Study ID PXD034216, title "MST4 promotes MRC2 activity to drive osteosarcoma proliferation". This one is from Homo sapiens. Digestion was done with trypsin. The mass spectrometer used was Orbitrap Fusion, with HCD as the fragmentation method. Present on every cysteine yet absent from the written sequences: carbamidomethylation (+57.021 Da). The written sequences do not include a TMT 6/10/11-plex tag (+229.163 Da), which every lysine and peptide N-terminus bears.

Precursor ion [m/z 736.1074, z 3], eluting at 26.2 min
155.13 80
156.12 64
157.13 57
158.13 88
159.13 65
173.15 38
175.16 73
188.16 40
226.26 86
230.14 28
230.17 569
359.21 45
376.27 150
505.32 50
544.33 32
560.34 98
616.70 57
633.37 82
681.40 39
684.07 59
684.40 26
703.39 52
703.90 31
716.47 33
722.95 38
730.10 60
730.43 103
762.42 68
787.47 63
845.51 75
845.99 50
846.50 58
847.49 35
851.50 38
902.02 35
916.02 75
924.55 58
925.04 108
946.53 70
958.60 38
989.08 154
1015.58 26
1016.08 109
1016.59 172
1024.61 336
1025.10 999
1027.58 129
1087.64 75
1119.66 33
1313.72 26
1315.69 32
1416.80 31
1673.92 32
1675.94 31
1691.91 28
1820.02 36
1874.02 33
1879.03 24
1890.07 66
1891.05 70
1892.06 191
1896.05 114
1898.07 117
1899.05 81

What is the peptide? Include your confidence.
EKELEKEQEK (prob. 0.99)

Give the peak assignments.
cleaved tag at 230.17, b1+ at 359.21, y1+ at 376.27, y2+ at 505.32, b5++ at 544.33, y5++ at 560.34, y9+++ at 616.70, y3+ at 633.37, y7++ at 681.40, b2+ at 716.47, b6++ at 722.95, parent-H2O+++ at 730.10, parent-NH3+++ at 730.43, y4+ at 762.42, b7++ at 787.47, b3+ at 845.51, b8++ at 851.50, b9++ at 916.02, y9++ at 924.55, b4+ at 958.60, b5+ at 1087.64, y5+ at 1119.66